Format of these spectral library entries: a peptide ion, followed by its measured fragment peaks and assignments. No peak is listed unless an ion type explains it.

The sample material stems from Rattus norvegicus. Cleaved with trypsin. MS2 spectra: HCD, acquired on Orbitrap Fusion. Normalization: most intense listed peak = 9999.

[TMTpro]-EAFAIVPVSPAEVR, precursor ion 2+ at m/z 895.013
158.092;558 y1-NH3
169.097;385 internal-PA
169.134;474 internal-VP-CO
175.119;3522 y1
197.128;502 internal-VP
256.129;451 internal-SPA
257.161;558 y2-NH3
266.150;332 internal-PVS-H2O
274.187;6819 y2
284.161;1017 internal-PVS
290.150;393 internal-AFA
298.140;1414 internal-PAE
305.214;1398 tag ion
332.196;181 internal-FAI
383.229;199 internal-VPVS
385.172;893 internal-SPAE
386.204;266 y3-NH3
397.208;911 internal-PAEV
403.233;520 y3
406.262;1786 a1
434.257;7740 b1
452.250;390 internal-PVSPA
477.299;789 a2
505.294;4906 b2
554.293;2116 y5-NH3
571.320;2218 y5
581.292;943 internal-PVSPAE
624.367;1440 a3
641.325;789 y6-NH3
652.362;5307 b3
658.351;1434 y6
695.405;929 a4
723.400;8450 b4
757.421;476 y7
808.488;985 a5
836.483;6483 b5
837.446;1318 y8-NH3
854.472;9999 y8
886.005;469 prec-H2O^2+
907.557;416 a6
935.552;5143 b6
953.541;3836 y9
1066.625;2683 y10
1131.674;329 b8
1137.662;3214 y11
1218.704;176 b9
1284.730;2354 y12
1355.768;3649 y13
Posterior probability: 99%